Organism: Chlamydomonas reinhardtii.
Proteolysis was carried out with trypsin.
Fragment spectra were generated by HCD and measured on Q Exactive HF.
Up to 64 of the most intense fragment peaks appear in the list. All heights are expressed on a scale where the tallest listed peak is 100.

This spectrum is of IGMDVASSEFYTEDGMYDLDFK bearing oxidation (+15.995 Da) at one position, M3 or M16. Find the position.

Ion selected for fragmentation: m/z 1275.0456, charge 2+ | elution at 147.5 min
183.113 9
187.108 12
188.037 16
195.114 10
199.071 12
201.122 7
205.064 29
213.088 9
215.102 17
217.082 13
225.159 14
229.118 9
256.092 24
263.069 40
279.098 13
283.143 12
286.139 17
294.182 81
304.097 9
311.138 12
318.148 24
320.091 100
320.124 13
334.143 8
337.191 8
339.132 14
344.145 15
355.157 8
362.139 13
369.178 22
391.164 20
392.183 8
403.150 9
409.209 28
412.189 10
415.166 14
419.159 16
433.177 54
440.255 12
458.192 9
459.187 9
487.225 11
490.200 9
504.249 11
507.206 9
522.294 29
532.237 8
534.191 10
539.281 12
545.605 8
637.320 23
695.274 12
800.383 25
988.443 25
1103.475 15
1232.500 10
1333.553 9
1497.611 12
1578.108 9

The site of modification is M3; the peptide is IGM(+15.99)DVASSEFYTEDGMYDLDFK. A fit to b3 at 318.148, b4 at 433.177 and y8 at 988.443 is obtained with M3 and not with M16.

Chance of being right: 0.99
Peak identities: int. DVA 286.139 | y2 294.182 | int. DGM 304.097 | b3 318.148 | int. GM(+15.99)D 320.091 | int. DLD 344.145 | int. M(+15.99)DV 362.139 | b4-64 369.178 | y3-17 392.183 | y3 409.209 | int. FYT 412.189 | b4-18 415.166 | int. GM(+15.99)DV 419.159 | b4 433.177 | a5 504.249 | int. YDLD 507.206 | y4 522.294 | b5 532.237 | b6-64 539.281 | y5 637.320 | y6 800.383 | y8 988.443 | y9 1103.475 | y10 1232.500 | y11 1333.553